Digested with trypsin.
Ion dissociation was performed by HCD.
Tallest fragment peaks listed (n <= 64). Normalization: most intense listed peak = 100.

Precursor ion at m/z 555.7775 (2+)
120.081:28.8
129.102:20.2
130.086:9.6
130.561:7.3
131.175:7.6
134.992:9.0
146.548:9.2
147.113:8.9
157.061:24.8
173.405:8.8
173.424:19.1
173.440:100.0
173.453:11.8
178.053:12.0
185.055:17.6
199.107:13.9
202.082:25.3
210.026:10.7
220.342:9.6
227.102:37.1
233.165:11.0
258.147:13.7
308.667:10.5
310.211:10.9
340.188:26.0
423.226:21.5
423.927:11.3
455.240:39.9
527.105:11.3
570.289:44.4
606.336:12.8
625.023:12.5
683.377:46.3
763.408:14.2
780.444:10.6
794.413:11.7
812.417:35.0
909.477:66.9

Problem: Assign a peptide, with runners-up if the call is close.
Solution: {"SNPELFFEK": "secure, 99%"}

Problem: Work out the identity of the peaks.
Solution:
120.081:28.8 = F immonium
129.102:20.2 = y1-H2O
130.086:9.6 = y1-NH3
130.561:7.3 = none
131.175:7.6 = none
134.992:9.0 = none
146.548:9.2 = none
147.113:8.9 = y1
157.061:24.8 = none
173.405:8.8 = none
173.424:19.1 = none
173.440:100.0 = none
173.453:11.8 = none
178.053:12.0 = none
185.055:17.6 = b2-NH3
199.107:13.9 = internal PE-CO
202.082:25.3 = b2
210.026:10.7 = none
220.342:9.6 = none
227.102:37.1 = internal PE
233.165:11.0 = none
258.147:13.7 = y2-H2O
308.667:10.5 = none
310.211:10.9 = none
340.188:26.0 = internal PEL
423.226:21.5 = y3
423.927:11.3 = none
455.240:39.9 = y7(2+)
527.105:11.3 = none
570.289:44.4 = y4
606.336:12.8 = none
625.023:12.5 = none
683.377:46.3 = y5
763.408:14.2 = none
780.444:10.6 = none
794.413:11.7 = y6-H2O
812.417:35.0 = y6
909.477:66.9 = y7

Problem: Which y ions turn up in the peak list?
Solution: y1, y3, y4, y5, y6 and y7.

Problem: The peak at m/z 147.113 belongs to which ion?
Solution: The signal at m/z 147.113 corresponds to y1, namely the last residue (K), charge 1+.

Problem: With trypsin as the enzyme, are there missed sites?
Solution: Missed sites: 0.